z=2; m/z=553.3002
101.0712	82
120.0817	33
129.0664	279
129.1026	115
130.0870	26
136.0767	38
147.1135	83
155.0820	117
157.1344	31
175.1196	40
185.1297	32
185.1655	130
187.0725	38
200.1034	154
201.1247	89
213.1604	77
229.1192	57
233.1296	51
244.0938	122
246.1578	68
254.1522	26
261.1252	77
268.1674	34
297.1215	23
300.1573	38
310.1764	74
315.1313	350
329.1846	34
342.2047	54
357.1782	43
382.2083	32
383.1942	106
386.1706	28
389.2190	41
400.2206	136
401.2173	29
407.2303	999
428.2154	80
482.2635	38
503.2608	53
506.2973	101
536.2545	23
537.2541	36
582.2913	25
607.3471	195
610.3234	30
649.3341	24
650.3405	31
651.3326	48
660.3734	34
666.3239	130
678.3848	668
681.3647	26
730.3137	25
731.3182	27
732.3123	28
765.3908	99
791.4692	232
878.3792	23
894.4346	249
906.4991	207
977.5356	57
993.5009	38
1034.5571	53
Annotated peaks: 147.1135 -> y1 | 310.1764 -> y2 | 407.2303 -> y3 | 506.2973 -> y4 | 607.3471 -> y5 | 678.3848 -> y6 | 791.4692 -> y7 | 906.4991 -> y8 | 977.5356 -> y9 | 1034.5571 -> y10 | 129.0664 -> b2 | 200.1034 -> b3 | 315.1313 -> b4 | 428.2154 -> b5 | 129.1026 -> y1-H2O | 130.0870 -> y1-NH3 | 389.2190 -> y3-H2O | 660.3734 -> y6-H2O | 297.1215 -> b4-H2O | 582.2913 -> b7-H2O | 681.3647 -> b8-H2O | 101.0712 -> a2 | 400.2206 -> a5 | 157.1344 -> internal-IA-CO | 185.1297 -> internal-IA | 187.0725 -> internal-AD | 201.1247 -> internal-TV | 229.1192 -> internal-DI | 233.1296 -> internal-PY-CO | 244.0938 -> internal-GAD | 261.1252 -> internal-PY | 300.1573 -> internal-ADI | 357.1782 -> internal-GADI | 136.0767 -> Y immonium
Top hit: AGADIATVPYK
Confidence: confident
Modifications: none
Elemental formula: C50H80N12O16
Theoretical neutral mass: 1104.5815 Da
Share of listed intensity explained: 73%
Bonds covered: 10 of 10
Measured neutral mass: 1104.586 Da
Order taken from the database: none

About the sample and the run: Organism: Desulfofundulus sp. TPOSR. Recorded for this sample: strain: TPOSR (DSM 110707); genome: GCF_011393055.1; material: cells; treatment: lactate (20 mM) as electron donor; time: mid-exponential phase. The enzyme used for digestion was trypsin. Fragment spectra were generated by HCD and measured on Orbitrap Exploris 480.